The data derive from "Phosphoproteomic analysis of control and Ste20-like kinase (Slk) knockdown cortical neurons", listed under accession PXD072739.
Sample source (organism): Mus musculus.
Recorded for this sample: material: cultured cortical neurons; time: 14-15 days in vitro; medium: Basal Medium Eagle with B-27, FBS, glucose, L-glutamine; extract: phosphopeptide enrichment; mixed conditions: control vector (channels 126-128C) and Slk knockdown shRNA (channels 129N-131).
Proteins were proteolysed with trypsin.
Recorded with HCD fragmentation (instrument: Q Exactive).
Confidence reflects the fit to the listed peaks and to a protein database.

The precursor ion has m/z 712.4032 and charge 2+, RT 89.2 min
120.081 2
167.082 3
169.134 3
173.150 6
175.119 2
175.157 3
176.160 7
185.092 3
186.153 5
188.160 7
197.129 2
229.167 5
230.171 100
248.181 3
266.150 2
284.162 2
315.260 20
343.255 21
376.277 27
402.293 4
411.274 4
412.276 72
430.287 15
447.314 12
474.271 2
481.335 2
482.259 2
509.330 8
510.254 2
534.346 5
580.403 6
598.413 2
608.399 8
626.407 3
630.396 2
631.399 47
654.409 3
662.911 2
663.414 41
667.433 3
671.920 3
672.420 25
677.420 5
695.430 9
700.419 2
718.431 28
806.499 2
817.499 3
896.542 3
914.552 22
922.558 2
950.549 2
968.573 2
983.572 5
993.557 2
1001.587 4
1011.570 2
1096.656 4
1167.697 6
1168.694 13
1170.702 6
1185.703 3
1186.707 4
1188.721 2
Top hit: [TMT6plex]-LS[Phospho]PVSPSAK[TMT6plex] [0.99]
Chemical formula: C55[13C]8H109N12[15N]2O20P | Theoretical neutral mass: 1422.7889 Da | Mass error: +2.0 ppm | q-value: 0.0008 | Protein match: Ankyrin-2 (Ank2, Q8C8R3) | Position in protein: 1815-1823 | Organism: Mus musculus
Ions assigned: 230.17 cleaved tag; 412.28 b2-H3PO4; 631.40 y4; 663.41 precursor-H3PO4²⁺; 718.43 y5; 376.28 y1; 914.55 y7; 343.26 b1; 315.26 a1; 430.29 y2-NH3; 447.31 y2; 695.43 b5-H3PO4; 509.33 b3-H3PO4; 608.40 b4-H3PO4; 983.57 y8-H3PO4; 534.35 y3; 817.50 y6; 169.13 int. PV-CO; 185.09 int. SP; 167.08 int. SP-H2O; 896.54 y7-H2O; 510.25 b2; 197.13 int. PV; 950.55 b8-H3PO4; 266.15 int. PVS-H2O; 700.42 y5-H2O; 284.16 int. PVS; 482.26 a2